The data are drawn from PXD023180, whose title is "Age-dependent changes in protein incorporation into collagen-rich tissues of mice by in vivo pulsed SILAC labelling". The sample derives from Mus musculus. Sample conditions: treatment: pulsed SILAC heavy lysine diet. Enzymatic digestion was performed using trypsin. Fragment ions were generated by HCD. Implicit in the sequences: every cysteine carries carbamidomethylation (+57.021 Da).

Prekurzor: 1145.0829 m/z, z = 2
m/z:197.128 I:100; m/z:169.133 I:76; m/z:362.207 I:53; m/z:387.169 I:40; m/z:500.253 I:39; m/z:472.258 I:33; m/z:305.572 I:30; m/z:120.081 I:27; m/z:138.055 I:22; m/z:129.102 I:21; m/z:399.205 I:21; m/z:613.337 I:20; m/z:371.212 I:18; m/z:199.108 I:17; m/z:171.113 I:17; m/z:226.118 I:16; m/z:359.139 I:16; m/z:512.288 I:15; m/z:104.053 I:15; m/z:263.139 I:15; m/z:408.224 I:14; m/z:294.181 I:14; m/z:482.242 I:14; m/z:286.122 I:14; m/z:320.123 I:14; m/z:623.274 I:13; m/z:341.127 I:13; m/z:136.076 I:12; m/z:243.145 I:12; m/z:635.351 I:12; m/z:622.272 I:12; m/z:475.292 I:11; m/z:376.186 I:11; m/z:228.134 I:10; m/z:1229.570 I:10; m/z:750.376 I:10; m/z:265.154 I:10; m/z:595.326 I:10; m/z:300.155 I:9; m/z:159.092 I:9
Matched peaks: y2 +KF = 294.181; y3 +N = 408.224; y5 +NI = 635.351; y6 +D = 750.376; b2 +TP = 199.108; b4 +MG = 387.169; b5 +I = 500.253; b6 +I = 613.337; b5-H2O = 482.242; b6-H2O = 595.326; a2 = 171.113; a5 = 472.258; int PMG = 286.122; int LDA = 300.155; int PMGI = 399.205; int PMGII = 512.288; imm M = 104.053; imm F = 120.081
Hits:
#1 TPMGIILDALEQQEDNINKF, good
Molecular formula: C100H161N25O34S; Monoisotopic mass: 2288.1358 Da; Bonds covered: 8 of 19; Species: Mus musculus; Measured neutral mass: 2288.151 Da